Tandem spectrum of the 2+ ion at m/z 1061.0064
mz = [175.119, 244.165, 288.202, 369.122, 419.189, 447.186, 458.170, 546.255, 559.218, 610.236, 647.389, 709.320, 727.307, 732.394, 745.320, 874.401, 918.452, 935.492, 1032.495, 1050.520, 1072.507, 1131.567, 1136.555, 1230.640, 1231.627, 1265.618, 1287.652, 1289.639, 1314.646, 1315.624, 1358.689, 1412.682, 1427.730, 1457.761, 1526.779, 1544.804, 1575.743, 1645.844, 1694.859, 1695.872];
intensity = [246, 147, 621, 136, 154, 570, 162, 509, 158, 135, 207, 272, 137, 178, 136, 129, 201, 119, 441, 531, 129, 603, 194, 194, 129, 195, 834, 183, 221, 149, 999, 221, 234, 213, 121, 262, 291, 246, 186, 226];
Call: EMGSATSVAGVVNGESLEDIR
Conf.: 0.99
Modified residues: none | Calculated monoisotopic mass: 2120.0056 Da | Precursor mass error: -3.4 ppm | Bond coverage: 12 of 20 | Taxon: Homo sapiens | Neutral mass: 2119.998 Da
Assigned peaks: y1 at 175.119 | y2 at 288.202 | b5-18 at 458.170 | b6-18 at 559.218 | y6 at 732.394 | b8-18 at 745.320 | y8 at 918.452 | y9 at 1032.495 | y10 at 1131.567 | y11 at 1230.640 | y12 at 1287.652 | y13 at 1358.689 | y14 at 1457.761 | y15-18 at 1526.779 | y15 at 1544.804 | y16 at 1645.844

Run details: The sample was taken from Homo sapiens. The sample: strain: K562; treatment: none (nuclear proteome); extract: nuclear extract, FASP digest; method: label-free, SAX fractionation; fraction: SAX pH 3. The sample was digested using trypsin. The peptide ions were fragmented by HCD.